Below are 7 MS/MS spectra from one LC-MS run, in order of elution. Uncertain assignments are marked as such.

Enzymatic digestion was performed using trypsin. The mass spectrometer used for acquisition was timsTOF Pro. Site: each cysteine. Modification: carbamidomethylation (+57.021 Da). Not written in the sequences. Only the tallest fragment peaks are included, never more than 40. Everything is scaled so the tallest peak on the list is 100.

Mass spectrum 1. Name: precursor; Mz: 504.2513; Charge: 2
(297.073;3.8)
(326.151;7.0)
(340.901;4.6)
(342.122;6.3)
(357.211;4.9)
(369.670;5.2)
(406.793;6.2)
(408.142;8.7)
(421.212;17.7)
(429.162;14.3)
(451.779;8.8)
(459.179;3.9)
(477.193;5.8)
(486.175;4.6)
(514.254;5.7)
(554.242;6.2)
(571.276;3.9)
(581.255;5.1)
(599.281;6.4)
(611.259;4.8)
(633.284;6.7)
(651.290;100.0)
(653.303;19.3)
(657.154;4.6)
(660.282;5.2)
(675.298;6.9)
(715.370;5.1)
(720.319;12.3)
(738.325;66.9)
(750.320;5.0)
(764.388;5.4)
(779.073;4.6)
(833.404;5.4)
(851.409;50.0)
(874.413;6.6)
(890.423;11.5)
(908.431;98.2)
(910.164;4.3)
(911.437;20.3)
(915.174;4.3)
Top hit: VGLSPDEYK 99%
Elemental formula: C45H70N10O16 | Monoisotopic mass: 1006.4971 Da | Precursor error: -9.0 ppm | Matched intensity: 67% | Backbone bonds with an ion: 5 of 8
Fragment ions: [(554.242, "y(4)"), (651.290, "y(5)"), (326.151, "y(5)^2+"), (738.325, "y(6)"), (369.670, "y(6)^2+"), (851.409, "y(7)"), (908.431, "y(8)"), (357.211, "b(4)"), (633.284, "y(5)-H2O"), (720.319, "y(6)-H2O"), (833.404, "y(7)-H2O"), (890.423, "y(8)-H2O"), (429.162, "int. SPDE")]

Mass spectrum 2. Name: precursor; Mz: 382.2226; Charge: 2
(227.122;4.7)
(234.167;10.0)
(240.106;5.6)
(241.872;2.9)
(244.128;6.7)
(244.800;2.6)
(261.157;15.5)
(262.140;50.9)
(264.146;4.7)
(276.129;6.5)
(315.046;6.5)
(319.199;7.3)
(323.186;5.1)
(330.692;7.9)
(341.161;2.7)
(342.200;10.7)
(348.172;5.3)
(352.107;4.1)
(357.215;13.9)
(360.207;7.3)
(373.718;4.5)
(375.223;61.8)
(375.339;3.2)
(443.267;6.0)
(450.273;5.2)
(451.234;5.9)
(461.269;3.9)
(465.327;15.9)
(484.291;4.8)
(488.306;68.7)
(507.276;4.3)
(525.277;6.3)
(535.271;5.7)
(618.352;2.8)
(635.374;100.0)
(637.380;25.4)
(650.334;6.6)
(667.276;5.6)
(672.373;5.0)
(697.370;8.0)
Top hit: GAFIIDK 99%
Elemental formula: C36H58N8O10 | Monoisotopic mass: 762.4276 Da | Precursor error: +4.0 ppm | Matched intensity: 63% | Backbone bonds with an ion: 4 of 6
Fragment ions: [(262.140, "y(2)"), (375.223, "y(3)"), (488.306, "y(4)"), (635.374, "y(5)"), (244.128, "y(2)-H2O"), (357.215, "y(3)-H2O"), (618.352, "y(5)-NH3"), (484.291, "b(5)-H2O"), (261.157, "int. FI"), (342.200, "int. IID")]

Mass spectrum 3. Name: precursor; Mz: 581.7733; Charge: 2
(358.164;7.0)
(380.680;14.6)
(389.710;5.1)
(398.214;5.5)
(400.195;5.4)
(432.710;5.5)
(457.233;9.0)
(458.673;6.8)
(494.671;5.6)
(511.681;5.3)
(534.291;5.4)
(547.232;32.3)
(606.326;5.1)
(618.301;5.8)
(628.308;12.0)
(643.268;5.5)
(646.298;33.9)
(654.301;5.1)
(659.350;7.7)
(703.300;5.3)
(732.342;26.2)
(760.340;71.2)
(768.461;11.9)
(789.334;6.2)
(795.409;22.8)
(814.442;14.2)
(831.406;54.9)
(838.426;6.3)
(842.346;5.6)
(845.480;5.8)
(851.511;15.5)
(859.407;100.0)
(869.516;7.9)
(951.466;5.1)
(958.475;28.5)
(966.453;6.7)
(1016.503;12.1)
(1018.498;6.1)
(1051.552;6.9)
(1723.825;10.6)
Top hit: VHYM[Oxidation]VNVVGE 99%
Elemental formula: C51H79N13O16S | Monoisotopic mass: 1161.5488 Da | Precursor error: -14.4 ppm | Matched intensity: 53% | Backbone bonds with an ion: 6 of 9
Fragment ions: [(400.195, "b(3)"), (547.232, "b(4)"), (646.298, "b(5)"), (760.340, "b(6)"), (859.407, "b(7)"), (958.475, "b(8)"), (795.409, "b(7)-CH4SO"), (618.301, "a(5)"), (732.342, "a(6)")]

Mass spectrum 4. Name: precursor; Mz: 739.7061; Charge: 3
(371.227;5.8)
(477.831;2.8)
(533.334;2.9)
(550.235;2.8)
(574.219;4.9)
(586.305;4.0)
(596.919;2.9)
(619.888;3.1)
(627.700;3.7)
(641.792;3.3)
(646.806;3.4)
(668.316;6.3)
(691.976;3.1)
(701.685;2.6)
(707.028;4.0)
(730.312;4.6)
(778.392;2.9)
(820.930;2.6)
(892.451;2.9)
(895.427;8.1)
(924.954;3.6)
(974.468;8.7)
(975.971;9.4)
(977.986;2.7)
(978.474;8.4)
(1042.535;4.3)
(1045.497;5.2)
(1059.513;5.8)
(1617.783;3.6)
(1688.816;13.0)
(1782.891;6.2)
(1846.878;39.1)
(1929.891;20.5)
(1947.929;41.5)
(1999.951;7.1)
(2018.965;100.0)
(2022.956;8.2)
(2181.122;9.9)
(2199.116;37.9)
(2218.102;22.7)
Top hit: VVATGTATLM[Oxidation]VDRRPTEPTDA 90%
Elemental formula: C92H157N27O34S | Monoisotopic mass: 2216.1107 Da | Precursor error: -6.4 ppm | Matched intensity: 60% | Backbone bonds with an ion: 9 of 20
Fragment ions: [(730.312, "y(7)"), (1042.535, "y(9)"), (1617.783, "y(14)"), (1688.816, "y(15)"), (895.427, "y(16)^2+"), (1846.878, "y(17)"), (1947.929, "y(18)"), (974.468, "y(18)^2+"), (2018.965, "y(19)"), (1059.513, "y(20)^2+"), (371.227, "b(4)"), (1782.891, "y(17)-CH4SO"), (1929.891, "y(18)-H2O")]

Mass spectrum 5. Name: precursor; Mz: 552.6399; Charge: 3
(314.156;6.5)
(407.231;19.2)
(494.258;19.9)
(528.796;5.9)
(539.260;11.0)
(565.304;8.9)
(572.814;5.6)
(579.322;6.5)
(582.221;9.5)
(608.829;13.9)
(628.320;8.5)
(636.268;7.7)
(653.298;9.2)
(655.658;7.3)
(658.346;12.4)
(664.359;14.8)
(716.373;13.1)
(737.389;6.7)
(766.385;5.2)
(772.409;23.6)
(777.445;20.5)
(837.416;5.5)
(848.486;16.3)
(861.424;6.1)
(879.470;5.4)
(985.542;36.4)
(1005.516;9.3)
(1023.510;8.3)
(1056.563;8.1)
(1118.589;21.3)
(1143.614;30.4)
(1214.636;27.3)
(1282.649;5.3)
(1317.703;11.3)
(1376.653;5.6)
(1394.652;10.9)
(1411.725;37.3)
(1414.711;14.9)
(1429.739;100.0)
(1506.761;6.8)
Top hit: IINTASAHALVASPYK 99%
Elemental formula: C75H122N20O22 | Monoisotopic mass: 1654.9043 Da | Precursor error: -3.9 ppm | Matched intensity: 60% | Backbone bonds with an ion: 12 of 15
Fragment ions: [(407.231, "y(3)"), (494.258, "y(4)"), (565.304, "y(5)"), (664.359, "y(6)"), (777.445, "y(7)"), (848.486, "y(8)"), (985.542, "y(9)"), (1056.563, "y(10)"), (528.796, "y(10)^2+"), (1143.614, "y(11)"), (1214.636, "y(12)"), (658.346, "y(13)^2+"), (1429.739, "y(14)"), (879.470, "b(9)"), (1411.725, "y(14)-H2O")]

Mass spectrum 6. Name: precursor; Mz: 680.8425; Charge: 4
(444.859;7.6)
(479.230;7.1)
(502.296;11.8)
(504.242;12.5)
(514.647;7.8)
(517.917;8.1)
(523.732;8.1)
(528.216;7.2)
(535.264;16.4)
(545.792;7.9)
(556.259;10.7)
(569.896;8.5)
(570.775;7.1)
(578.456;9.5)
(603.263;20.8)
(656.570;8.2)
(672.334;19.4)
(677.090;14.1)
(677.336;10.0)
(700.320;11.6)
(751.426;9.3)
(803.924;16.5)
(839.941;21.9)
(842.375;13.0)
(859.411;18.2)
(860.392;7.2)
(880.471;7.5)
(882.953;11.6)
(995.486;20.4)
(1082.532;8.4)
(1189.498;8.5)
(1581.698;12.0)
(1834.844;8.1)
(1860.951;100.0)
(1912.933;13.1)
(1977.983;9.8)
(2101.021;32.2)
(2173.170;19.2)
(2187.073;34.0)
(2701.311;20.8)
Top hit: NKYQPNNPSANRDLLDEGTLYVAK 90%
Elemental formula: C118H186N34O40 | Monoisotopic mass: 2719.3566 Da | Precursor error: -5.8 ppm | Matched intensity: 23% | Backbone bonds with an ion: 7 of 23
Fragment ions: [(751.426, "y(7)"), (880.471, "y(8)"), (995.486, "y(9)"), (803.924, "y(14)^2+"), (882.953, "y(16)^2+"), (2187.073, "y(20)"), (859.411, "b(7)"), (545.792, "y(10)-H2O^2+"), (842.375, "b(7)-NH3")]

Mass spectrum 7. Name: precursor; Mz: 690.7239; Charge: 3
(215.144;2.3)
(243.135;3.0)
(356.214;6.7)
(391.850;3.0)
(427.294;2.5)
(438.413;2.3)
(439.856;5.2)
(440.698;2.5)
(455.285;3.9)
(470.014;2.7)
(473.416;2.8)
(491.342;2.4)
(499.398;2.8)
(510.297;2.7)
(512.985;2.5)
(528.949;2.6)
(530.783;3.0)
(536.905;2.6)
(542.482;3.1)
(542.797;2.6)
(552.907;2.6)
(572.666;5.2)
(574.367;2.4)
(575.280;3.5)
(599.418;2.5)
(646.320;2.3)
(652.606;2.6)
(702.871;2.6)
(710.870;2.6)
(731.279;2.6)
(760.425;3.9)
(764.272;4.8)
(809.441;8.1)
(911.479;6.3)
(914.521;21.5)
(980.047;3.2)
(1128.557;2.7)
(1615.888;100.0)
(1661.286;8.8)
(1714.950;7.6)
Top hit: LELVPVTSANRIPYLQTR 60%
Fragment ions: [(1615.888, "y(14)"), (1714.950, "y(15)"), (914.521, "y(16)^2+"), (243.135, "b(2)"), (356.214, "b(3)"), (455.285, "b(4)")]